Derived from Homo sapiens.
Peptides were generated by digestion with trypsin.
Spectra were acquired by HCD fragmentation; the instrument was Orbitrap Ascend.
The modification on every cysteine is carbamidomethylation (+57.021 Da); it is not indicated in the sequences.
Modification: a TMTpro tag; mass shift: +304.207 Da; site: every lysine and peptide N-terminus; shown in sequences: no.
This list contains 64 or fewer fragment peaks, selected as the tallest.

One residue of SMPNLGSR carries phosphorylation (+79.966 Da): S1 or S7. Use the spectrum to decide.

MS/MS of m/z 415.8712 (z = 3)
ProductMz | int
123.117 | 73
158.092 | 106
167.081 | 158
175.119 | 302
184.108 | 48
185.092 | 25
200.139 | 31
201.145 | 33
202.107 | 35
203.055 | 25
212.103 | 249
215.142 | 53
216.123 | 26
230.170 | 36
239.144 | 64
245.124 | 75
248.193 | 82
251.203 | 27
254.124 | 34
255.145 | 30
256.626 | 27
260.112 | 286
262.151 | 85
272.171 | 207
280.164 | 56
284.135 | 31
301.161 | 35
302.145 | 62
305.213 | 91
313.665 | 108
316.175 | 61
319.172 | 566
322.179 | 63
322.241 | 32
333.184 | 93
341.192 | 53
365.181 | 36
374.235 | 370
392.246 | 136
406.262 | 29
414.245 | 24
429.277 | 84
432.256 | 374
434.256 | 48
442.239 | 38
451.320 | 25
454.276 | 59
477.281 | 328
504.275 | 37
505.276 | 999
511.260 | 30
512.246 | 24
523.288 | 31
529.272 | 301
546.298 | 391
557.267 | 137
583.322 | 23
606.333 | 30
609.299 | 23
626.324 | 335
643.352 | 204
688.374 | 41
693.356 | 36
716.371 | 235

The modification lies on S1, hence S[Phospho]MPNLGSR. The modification must be on S1, not on S7, to fit y3 at 319.172, y4 at 432.256 and y5 at 546.298.

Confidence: high, 99%
Annotation: 505.276 b2-H3PO4 | 319.172 y3 | 546.298 y5 | 432.256 y4 | 626.324 y6-NH3 | 175.119 y1 | 529.272 y5-NH3 | 212.103 internal PN | 716.371 b4-H3PO4 | 643.352 y6 | 313.665 y6-NH3 2+ | 158.092 y1-NH3 | 305.213 cleaved tag | 262.151 y2 | 245.124 y2-NH3 | 322.179 y6 2+ | 302.145 y3-NH3 | 184.108 internal PN-CO | 301.161 y3-H2O | 414.245 y4-H2O